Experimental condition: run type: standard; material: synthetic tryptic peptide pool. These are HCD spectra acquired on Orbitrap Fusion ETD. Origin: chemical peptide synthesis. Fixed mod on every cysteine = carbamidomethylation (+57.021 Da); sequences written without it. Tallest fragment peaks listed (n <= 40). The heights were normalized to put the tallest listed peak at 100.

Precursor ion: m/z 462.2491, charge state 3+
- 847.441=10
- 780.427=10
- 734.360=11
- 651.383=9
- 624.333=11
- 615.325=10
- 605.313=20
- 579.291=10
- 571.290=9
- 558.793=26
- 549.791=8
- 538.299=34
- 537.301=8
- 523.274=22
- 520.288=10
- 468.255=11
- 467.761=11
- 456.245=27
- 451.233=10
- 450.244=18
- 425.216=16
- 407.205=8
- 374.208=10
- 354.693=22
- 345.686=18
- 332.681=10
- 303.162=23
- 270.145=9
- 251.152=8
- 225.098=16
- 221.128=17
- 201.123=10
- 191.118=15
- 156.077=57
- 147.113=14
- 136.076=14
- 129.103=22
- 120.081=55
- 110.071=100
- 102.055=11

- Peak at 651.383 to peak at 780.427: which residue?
  Here the gap is 129.044, a match for glutamate (E) with its residue mass of 129.043.

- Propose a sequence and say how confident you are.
  * HSSLLIEHQALH, 0.99

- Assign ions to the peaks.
    102.055 imm E
  110.071 imm H
  156.077 y1
  201.123 internal SL
  225.098 b2
  251.152 y2-H2O
  303.162 y5++
  407.205 b4-H2O
  425.216 b4
  450.244 b8-H2O++
  451.233 y4-NH3
  456.245 parent-H2O+++
  468.255 y4
  520.288 b5-H2O
  523.274 b9++
  537.301 y9++
  538.299 b5
  549.791 b10-H2O++
  558.793 b10++
  605.313 y5
  624.333 y11++
  651.383 b6
  734.360 y6
  780.427 b7
  847.441 y7

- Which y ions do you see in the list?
  y1, y4, y5, y6, y7, y9 and y11.

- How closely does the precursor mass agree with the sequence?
  Calculated m/z 462.2492 implies an error of -0.3 ppm.

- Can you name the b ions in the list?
  b2, b4, b5, b6, b7, b9 and b10.

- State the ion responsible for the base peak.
  That's imm H at m/z 110.071, in other words the immonium ion of histidine.